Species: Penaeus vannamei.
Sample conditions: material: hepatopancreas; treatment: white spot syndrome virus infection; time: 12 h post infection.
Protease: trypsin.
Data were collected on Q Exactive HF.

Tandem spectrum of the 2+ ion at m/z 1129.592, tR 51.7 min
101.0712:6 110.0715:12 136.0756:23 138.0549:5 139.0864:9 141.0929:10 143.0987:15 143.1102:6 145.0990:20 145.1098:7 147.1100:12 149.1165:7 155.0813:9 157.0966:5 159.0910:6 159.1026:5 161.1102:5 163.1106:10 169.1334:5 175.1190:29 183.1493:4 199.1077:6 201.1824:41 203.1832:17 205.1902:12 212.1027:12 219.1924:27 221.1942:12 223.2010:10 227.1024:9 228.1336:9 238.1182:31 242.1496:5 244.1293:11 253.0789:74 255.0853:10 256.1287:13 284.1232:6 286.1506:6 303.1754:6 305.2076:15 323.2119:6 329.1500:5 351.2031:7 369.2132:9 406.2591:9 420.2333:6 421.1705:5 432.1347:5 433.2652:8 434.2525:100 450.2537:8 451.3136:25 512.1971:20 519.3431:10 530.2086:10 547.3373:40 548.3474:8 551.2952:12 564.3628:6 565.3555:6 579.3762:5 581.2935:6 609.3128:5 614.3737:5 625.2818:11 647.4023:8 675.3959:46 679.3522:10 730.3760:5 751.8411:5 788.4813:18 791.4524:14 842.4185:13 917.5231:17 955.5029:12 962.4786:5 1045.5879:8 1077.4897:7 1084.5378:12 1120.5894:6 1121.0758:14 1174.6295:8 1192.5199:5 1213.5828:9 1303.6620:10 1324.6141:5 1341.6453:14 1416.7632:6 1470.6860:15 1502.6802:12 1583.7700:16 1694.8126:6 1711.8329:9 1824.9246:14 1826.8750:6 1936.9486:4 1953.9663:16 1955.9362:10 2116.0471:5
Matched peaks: 434.25 [b1]; 675.40 [b3]; 547.34 [b2]; 175.12 [y1]; 136.08 [imm(Y)]; 788.48 [b4]; 917.52 [b5]; 1583.77 [y12]; 1470.69 [y11]; 1824.92 [y14]; 1121.08 [precursor-NH3^2+]; 1341.65 [y10]; 842.42 [y6]; 1084.54 [y8]; 955.50 [y7]; 551.30 [y4]; 519.34 [a2]; 679.35 [y5]; 1303.66 [b8]; 1213.58 [y9]; 1711.83 [y13]; 406.26 [a1]; 647.40 [a3]; 1045.59 [b6]; 450.25 [y3]; 1174.63 [b7]; 1416.76 [b9]; 286.15 [y2-NH3]; 101.07 [imm(Q)]; 1120.59 [precursor-H2O^2+]; 303.18 [y2]; 1694.81 [y13-NH3]; 242.15 [int LQ]; 1324.61 [y10-NH3]
Candidates:
1. [+304.2054]-ELQLEQEELYQTFQR [very strong]
Modifications: an iTRAQ 8-plex tag on the N-terminus
Molecular formula: C93[13C]7H156N25[15N]O33
Calculated mass: 2257.1533 Da
Intensity explained: 42%
Bonds covered: 14 of 14
Cleavage: one end was not made by the enzyme
Order not fixed by the main ion series: none